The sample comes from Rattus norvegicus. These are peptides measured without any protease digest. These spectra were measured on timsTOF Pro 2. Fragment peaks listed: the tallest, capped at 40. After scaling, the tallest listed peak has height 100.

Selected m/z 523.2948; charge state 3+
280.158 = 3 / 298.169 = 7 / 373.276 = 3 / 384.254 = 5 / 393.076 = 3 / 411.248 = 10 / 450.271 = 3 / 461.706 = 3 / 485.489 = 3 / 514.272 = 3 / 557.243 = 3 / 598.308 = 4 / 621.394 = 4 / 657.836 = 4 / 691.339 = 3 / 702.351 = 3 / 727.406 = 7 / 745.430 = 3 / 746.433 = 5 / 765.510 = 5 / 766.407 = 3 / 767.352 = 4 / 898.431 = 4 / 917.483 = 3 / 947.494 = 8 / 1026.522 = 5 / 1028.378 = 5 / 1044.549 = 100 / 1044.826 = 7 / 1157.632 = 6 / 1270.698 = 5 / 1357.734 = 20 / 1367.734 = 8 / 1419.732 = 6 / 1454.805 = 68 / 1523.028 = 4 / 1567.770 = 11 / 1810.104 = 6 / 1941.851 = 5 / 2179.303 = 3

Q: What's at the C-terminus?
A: K, lysine.

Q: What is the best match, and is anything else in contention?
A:
1. IPSLIPSDEKDLLK - 0.99

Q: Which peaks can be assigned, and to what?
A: 280.158 -> b3-H2O; 298.169 -> b3; 373.276 -> y3; 411.248 -> b4; 514.272 -> y9-NH3²⁺; 557.243 -> int(PSDEK); 598.308 -> b11²⁺; 621.394 -> b6; 727.406 -> y6-H2O; 745.430 -> y6; 947.494 -> y8; 1026.522 -> y9-H2O; 1044.549 -> y9; 1157.632 -> y10; 1270.698 -> y11; 1357.734 -> y12; 1454.805 -> y13

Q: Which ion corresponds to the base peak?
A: Assignment for m/z 1044.549: y9, i.e. the last 9 residues (PSDEKDLLK), charge 1+.

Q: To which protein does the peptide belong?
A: Protein piccolo (Pclo, Q9JKS6), residues 1325 to 1338.

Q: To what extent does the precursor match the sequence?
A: Calc. m/z 523.3029, error -15.5 ppm.